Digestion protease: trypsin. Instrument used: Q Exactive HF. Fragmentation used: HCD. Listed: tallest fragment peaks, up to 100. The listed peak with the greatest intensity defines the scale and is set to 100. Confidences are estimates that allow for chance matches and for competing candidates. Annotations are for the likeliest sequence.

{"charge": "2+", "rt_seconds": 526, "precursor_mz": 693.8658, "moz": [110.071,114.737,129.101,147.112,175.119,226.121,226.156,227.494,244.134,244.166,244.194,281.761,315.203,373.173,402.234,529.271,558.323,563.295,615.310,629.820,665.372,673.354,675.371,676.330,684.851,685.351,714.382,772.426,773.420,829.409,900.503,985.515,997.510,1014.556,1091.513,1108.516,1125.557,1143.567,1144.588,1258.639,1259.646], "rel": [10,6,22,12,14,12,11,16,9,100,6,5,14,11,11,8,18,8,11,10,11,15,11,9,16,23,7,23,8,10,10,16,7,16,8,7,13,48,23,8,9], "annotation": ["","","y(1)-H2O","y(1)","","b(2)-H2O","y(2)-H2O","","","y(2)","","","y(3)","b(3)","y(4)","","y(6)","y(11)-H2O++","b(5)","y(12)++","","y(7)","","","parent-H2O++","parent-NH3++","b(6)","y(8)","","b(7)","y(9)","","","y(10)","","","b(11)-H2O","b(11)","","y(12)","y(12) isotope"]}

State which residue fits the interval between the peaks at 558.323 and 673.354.
The two peaks differ by 115.031; this matches aspartate (D), residue mass 115.027.

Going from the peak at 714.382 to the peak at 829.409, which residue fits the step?
The difference is 115.027, which corresponds to aspartate (D), residue mass 115.027.

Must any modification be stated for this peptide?
No, none.

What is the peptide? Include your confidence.
KDENKVDGVSAPK
Certainty: high

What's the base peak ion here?
The ion at m/z 244.166 is y(2), corresponding to the last 2 residues (PK), charge 1+.

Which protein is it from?
Eukaryotic translation initiation factor 4B (EIF4B, F1MYS7), residues 530 to 542.

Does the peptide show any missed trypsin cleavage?
2 missed: after K1 and K5.